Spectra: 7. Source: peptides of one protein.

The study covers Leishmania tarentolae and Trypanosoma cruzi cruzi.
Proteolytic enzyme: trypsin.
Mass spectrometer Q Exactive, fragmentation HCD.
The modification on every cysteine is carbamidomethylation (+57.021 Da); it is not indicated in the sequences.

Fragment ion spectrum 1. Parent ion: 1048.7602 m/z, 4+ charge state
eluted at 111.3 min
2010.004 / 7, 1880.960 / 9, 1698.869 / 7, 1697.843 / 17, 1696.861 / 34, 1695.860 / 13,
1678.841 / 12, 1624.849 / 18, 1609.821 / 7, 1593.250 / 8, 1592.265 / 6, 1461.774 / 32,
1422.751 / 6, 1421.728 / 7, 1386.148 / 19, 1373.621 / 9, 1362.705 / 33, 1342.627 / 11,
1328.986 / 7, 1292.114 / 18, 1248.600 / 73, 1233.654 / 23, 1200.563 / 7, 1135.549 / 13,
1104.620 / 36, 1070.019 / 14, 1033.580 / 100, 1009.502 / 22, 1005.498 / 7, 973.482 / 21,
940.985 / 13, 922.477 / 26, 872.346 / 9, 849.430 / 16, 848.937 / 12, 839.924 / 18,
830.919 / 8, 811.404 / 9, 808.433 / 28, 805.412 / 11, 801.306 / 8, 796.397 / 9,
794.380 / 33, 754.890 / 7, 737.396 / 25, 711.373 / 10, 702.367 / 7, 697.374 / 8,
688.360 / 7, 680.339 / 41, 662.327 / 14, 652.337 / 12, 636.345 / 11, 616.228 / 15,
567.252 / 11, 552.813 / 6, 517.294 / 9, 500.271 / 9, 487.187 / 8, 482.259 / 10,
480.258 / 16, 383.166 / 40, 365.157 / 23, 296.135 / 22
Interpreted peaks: 480.258 = y4, 636.345 = y6, 737.396 = y7, 808.433 = y8, 1033.580 = y10, 517.294 = y10++, 1104.620 = y11, 552.813 = y11++, 1233.654 = y12, 1362.705 = y13, 1461.774 = y14, 1624.849 = y15, 1695.860 = y16, 1880.960 = y18, 940.985 = y18++, 2010.004 = y19, 1005.498 = y19++, 1070.019 = y20++, 1135.549 = y21++, 1248.600 = y23++, 1292.114 = y24++, 1342.627 = y25++, 1386.148 = y26++, 1592.265 = y30++, 296.135 = b3, 383.166 = b4, 567.252 = b6, 680.339 = b7, 794.380 = b8, 922.477 = b9, 1009.502 = b10, 1421.728 = b14, 711.373 = b14++, 754.890 = b15++, 1609.821 = b16, 805.412 = b16++, 1696.861 = b17, 848.937 = b17++, 365.157 = b4-H2O, 662.327 = b7-H2O, 702.367 = b14-H2O++, 796.397 = b16-H2O++, 1678.841 = b17-H2O, 839.924 = b17-H2O++, 487.187 = internal PEME, 500.271 = internal PTTLS, 616.228 = internal PEMEE
Candidate: HASSPSINKSPTTLSTSPEMEEGQAYVEEAPKATGVSFAR [near certain, 99%]

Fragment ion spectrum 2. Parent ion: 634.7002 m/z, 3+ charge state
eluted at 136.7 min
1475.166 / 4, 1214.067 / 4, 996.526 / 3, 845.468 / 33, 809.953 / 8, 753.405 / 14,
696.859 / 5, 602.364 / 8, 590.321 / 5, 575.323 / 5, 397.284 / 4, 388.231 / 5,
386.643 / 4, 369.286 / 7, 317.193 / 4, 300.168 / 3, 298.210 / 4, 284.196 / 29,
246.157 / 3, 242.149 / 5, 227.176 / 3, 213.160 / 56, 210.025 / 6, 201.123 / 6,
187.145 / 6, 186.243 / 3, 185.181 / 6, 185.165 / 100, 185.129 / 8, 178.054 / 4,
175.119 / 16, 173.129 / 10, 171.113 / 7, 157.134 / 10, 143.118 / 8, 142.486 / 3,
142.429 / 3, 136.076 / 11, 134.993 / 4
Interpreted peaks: 175.119 = y1, 246.157 = y2, 317.193 = y3, 388.231 = y4, 602.364 = y6, 575.323 = y10++, 696.859 = y12++, 753.405 = y13++, 809.953 = y14++, 845.468 = y15++, 213.160 = b2, 284.196 = b3, 397.284 = b4, 300.168 = y3-NH3, 185.165 = a2, 369.286 = a4, 143.118 = internal VA-CO, 157.134 = internal AI-CO, 171.113 = internal VA, 185.129 = internal AI, 227.176 = internal IL, 242.149 = internal LQ, 136.076 = imm(Y)
Candidate: LVAILQDYLRDTLAAAR [near certain, 99%]

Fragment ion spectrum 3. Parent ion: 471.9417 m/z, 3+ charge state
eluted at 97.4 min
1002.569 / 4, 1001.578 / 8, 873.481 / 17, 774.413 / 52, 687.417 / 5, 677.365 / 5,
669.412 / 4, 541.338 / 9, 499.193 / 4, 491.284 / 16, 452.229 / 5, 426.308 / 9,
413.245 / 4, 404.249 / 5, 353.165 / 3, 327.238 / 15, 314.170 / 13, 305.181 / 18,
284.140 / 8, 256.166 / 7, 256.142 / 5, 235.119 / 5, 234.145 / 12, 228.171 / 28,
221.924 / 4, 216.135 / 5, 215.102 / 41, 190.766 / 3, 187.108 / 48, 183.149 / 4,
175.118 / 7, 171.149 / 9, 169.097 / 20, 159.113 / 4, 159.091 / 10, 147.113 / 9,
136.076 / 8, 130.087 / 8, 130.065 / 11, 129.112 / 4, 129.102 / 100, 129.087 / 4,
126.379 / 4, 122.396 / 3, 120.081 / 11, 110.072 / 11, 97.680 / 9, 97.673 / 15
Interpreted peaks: 147.113 = y1, 234.145 = y2, 305.181 = y3, 404.249 = y4, 491.284 = y5, 677.365 = y6, 774.413 = y7, 873.481 = y8, 1001.578 = y9, 215.102 = b2, 314.170 = b3, 413.245 = b4, 541.338 = b5, 129.102 = y1-H2O, 130.087 = y1-NH3, 216.135 = y2-H2O, 187.108 = a2, 228.171 = internal VK, 256.142 = internal PW-CO, 284.140 = internal PW, 327.238 = internal VVK, 426.308 = internal VVKV, 159.091 = imm(W)
Candidate: VDVVKVPWSVASK [near certain, 99%]

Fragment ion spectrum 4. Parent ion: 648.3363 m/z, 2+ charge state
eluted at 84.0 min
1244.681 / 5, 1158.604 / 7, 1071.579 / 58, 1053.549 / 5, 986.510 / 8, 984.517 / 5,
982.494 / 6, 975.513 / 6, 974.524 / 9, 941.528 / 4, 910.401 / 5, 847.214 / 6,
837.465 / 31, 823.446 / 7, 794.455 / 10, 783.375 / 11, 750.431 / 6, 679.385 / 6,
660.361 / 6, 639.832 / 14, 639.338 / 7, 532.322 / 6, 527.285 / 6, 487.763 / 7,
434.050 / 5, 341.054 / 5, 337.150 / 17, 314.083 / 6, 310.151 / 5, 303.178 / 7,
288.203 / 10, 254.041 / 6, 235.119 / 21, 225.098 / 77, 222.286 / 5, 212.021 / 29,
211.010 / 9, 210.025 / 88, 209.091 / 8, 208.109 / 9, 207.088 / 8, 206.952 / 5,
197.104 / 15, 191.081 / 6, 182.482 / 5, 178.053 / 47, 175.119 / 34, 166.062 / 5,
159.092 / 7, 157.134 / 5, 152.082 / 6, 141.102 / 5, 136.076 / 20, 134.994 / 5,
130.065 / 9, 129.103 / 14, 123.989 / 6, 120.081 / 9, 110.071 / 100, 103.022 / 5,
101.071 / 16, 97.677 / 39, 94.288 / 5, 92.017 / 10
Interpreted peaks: 175.119 = y1, 288.203 = y2, 532.322 = y4, 679.385 = y5, 750.431 = y6, 837.465 = y7, 974.524 = y8, 487.763 = y8++, 1071.579 = y9, 1158.604 = y10, 225.098 = b2, 527.285 = y9-H2O++, 207.088 = b2-H2O, 197.104 = a2, 235.119 = internal PH, 110.071 = imm(H), 120.081 = imm(F)
Candidate: HSPHSAFPFLR [near certain, 99%]

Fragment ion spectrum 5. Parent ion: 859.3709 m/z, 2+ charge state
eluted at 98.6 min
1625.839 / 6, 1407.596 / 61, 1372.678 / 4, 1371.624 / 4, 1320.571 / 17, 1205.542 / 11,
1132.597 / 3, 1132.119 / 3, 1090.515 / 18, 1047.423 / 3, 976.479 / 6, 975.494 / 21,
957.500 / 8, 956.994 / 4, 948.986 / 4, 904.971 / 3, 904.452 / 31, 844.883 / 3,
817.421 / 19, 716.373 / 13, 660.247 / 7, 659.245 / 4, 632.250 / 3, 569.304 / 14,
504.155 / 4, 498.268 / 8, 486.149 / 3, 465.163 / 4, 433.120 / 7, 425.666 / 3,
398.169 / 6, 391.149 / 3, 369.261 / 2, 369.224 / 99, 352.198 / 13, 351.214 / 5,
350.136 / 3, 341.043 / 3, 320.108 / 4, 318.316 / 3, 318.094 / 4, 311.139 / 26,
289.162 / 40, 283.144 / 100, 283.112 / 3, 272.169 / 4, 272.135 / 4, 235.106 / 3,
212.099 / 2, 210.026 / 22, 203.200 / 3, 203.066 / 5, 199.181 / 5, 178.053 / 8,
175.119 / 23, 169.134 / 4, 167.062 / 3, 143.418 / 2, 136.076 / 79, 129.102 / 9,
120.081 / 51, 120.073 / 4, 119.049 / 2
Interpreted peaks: 175.119 = y1, 272.169 = y2, 369.224 = y3, 498.268 = y4, 569.304 = y5, 716.373 = y6, 817.421 = y7, 904.452 = y8, 975.494 = y9, 1090.515 = y10, 1205.542 = y11, 1320.571 = y12, 1407.596 = y13, 311.139 = b2, 398.169 = b3, 351.214 = y3-H2O, 352.198 = y3-NH3, 283.144 = a2, 203.066 = internal SD, 235.106 = internal FS, 318.094 = internal SDD, 350.136 = internal FSD, 433.120 = internal SDDD, 465.163 = internal FSDD, 120.081 = imm(F), 136.076 = imm(Y)
Candidate: YFSDDDASTFAEPPR [near certain, 99%]

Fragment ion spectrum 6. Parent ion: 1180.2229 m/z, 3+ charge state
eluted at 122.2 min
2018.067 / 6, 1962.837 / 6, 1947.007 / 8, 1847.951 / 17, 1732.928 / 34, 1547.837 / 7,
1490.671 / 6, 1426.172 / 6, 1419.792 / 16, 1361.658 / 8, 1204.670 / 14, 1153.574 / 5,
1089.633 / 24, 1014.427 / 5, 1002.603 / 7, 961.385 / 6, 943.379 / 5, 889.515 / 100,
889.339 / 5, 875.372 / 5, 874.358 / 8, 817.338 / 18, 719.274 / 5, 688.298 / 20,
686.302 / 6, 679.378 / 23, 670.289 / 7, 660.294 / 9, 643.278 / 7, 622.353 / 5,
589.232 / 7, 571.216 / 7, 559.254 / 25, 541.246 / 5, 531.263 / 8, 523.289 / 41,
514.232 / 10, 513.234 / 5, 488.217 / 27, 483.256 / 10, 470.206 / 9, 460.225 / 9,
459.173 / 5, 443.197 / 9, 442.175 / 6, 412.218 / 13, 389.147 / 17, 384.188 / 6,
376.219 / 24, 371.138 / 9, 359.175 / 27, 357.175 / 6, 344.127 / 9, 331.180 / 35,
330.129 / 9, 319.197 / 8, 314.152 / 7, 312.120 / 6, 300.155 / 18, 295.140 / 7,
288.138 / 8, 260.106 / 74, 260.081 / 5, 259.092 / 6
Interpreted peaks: 319.197 = y3, 376.219 = y4, 523.289 = y5, 622.353 = y6, 679.378 = y7, 889.515 = y9, 1002.603 = y10, 1089.633 = y11, 1204.670 = y12, 1419.792 = y14, 1547.837 = y15, 1732.928 = y17, 1847.951 = y18, 1947.007 = y19, 2018.067 = y20, 1361.658 = y28++, 1426.172 = y29++, 260.106 = b3, 359.175 = b4, 488.217 = b5, 559.254 = b6, 688.298 = b7, 817.338 = b8, 874.358 = b9, 961.385 = b10, 470.206 = b5-H2O, 541.246 = b6-H2O, 670.289 = b7-H2O, 943.379 = b10-H2O, 1014.427 = b11-H2O, 331.180 = a4, 460.225 = a5, 531.263 = a6, 259.092 = internal EE, 288.138 = internal GMV, 300.155 = internal VEA, 312.120 = internal EAE-H2O, 330.129 = internal EAE, 357.175 = internal AAVD, 459.173 = internal EAEE
Candidate: AGMVEAEEGSASDSEAAVDGQQSKDSLPLGVFGTAK [near certain, 99%]

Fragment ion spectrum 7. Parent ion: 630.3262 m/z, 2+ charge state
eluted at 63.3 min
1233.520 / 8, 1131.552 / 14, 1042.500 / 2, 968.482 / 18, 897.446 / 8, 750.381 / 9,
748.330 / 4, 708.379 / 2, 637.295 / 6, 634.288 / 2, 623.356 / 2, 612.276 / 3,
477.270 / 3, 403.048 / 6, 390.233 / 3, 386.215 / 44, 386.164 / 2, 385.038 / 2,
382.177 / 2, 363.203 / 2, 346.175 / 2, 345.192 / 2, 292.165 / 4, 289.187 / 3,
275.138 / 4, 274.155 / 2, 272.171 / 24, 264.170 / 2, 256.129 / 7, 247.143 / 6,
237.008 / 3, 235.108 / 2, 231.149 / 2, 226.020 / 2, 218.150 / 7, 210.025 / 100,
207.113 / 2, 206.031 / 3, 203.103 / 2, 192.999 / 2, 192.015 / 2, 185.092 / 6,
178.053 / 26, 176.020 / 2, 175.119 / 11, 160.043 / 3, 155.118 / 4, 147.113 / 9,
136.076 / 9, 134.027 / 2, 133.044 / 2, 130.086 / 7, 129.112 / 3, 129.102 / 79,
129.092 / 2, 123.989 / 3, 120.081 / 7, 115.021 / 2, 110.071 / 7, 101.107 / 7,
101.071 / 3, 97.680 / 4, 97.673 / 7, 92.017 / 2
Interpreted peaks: 147.113 = y1, 218.150 = y2, 289.187 = y3, 390.233 = y4, 477.270 = y5, 637.295 = y6, 750.381 = y7, 897.446 = y8, 968.482 = y9, 1131.552 = y10, 292.165 = b2, 363.203 = b3, 623.356 = b5, 1042.500 = b9, 129.102 = y1-H2O, 130.086 = y1-NH3, 274.155 = b2-H2O, 275.138 = b2-NH3, 345.192 = b3-H2O, 346.175 = b3-NH3, 101.107 = a1, 264.170 = a2, 382.177 = internal YAF, 120.081 = imm(F), 133.044 = imm(C(cam)), 136.076 = imm(Y)
Candidate: KYAFLCSTAAK [near certain, 99%]

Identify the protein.
Uncharacterized protein (LtaPh_2808600, A0A640KKI8, Leishmania tarentolae).

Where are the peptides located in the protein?
LVAILQDYLRDTLAAAR (135-151), KYAFLCSTAAK (159-169), HASSPSINKSPTTLSTSPEMEEGQAYVEEAPKATGVSFAR (197-236), HSPHSAFPFLR (292-302), YFSDDDASTFAEPPR (323-337), AGMVEAEEGSASDSEAAVDGQQSKDSLPLGVFGTAK (340-375), VDVVKVPWSVASK (454-466).

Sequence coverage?
They cover 29% of the protein, 143 of its 496 residues.